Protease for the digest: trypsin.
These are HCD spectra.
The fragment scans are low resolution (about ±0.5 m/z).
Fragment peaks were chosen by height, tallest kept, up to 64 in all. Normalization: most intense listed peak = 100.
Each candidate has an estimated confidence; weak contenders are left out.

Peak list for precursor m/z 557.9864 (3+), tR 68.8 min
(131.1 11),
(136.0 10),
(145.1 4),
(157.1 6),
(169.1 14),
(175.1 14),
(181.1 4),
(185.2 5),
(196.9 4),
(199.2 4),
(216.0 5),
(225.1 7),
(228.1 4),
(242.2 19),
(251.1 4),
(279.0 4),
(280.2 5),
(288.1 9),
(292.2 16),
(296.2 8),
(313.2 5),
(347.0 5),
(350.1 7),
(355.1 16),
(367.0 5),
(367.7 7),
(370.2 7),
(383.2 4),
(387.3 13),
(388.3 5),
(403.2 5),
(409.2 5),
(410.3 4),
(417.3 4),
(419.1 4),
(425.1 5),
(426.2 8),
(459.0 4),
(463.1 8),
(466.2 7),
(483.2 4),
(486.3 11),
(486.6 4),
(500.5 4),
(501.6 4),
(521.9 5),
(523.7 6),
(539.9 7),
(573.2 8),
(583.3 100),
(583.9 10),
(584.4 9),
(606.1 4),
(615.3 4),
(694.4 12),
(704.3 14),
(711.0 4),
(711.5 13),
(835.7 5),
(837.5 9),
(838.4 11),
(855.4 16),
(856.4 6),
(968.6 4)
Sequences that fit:
1) LQLAYDLGSQPVVLR [99%]
Chemical formula: C76H126N20O22
Calculated monoisotopic mass: 1670.9356 Da
Mass error: +1.1 ppm
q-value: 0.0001
Explained peaks:
(131.1 11) "unknown",
(136.0 10) "immonium Y",
(145.1 4) "unknown",
(157.1 6) "y1-H2O",
(169.1 14) "unknown",
(175.1 14) "y1",
(181.1 4) "unknown",
(185.2 5) "unknown",
(196.9 4) "unknown",
(199.2 4) "unknown",
(216.0 5) "unknown",
(225.1 7) "b2-NH3",
(228.1 4) "unknown",
(242.2 19) "b2",
(251.1 4) "unknown",
(279.0 4) "unknown",
(280.2 5) "unknown",
(288.1 9) "y2",
(292.2 16) "y5++",
(296.2 8) "unknown",
(313.2 5) "unknown",
(347.0 5) "unknown",
(350.1 7) "unknown",
(355.1 16) "b3",
(367.0 5) "unknown",
(367.7 7) "unknown",
(370.2 7) "y3-NH3",
(383.2 4) "unknown",
(387.3 13) "y3",
(388.3 5) "unknown",
(403.2 5) "unknown",
(409.2 5) "unknown",
(410.3 4) "unknown",
(417.3 4) "unknown",
(419.1 4) "unknown",
(425.1 5) "unknown",
(426.2 8) "b4",
(459.0 4) "unknown",
(463.1 8) "unknown",
(466.2 7) "unknown",
(483.2 4) "unknown",
(486.3 11) "y4",
(486.6 4) "unknown",
(500.5 4) "unknown",
(501.6 4) "unknown",
(521.9 5) "unknown",
(523.7 6) "unknown",
(539.9 7) "unknown",
(573.2 8) "unknown",
(583.3 100) "y5",
(583.9 10) "unknown",
(584.4 9) "unknown",
(606.1 4) "unknown",
(615.3 4) "unknown",
(694.4 12) "y6-NH3",
(704.3 14) "b6",
(711.0 4) "unknown",
(711.5 13) "y6",
(835.7 5) "unknown",
(837.5 9) "unknown",
(838.4 11) "y8-NH3",
(855.4 16) "y8",
(856.4 6) "unknown",
(968.6 4) "y9"